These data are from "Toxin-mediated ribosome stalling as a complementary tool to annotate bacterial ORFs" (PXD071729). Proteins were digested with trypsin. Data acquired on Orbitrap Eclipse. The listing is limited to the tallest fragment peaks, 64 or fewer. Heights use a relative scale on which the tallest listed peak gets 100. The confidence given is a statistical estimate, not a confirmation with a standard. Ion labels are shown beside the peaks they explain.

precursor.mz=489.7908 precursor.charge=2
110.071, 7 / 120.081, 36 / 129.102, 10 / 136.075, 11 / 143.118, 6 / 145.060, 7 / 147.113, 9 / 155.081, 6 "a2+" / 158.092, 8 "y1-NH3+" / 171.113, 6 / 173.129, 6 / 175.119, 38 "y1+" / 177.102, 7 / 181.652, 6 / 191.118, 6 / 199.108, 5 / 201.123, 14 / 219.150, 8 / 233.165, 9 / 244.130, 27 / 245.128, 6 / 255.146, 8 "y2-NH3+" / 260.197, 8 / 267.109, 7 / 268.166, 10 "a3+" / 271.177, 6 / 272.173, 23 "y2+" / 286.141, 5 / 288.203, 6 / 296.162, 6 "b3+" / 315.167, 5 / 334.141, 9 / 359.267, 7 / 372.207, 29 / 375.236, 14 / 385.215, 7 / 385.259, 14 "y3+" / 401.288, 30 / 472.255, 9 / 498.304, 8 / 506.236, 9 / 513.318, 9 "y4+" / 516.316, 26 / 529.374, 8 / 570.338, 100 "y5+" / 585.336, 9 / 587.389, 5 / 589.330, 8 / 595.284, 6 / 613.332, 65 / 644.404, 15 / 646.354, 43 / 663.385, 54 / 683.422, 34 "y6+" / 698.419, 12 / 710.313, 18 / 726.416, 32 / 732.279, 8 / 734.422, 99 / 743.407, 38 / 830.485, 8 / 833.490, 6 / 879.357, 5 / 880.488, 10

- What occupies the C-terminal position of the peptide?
  R, arginine.

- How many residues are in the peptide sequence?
  9 residues in total.

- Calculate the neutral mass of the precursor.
  The neutral mass is 977.567 Da, from (m/z − 1.00728) × 2.

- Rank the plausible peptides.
  (pyro)-QAILGQLPR (high, 99%)
Probably mixed in: SGVAFDILR, 2+, precursor 489.27. Ions: b2+ (145.060), b3+ (244.130), y2+ (288.203), b4+ (315.167), y3+ (401.288), y4+ (516.316), y5+ (663.385), y6+ (734.422), y7+ (833.490)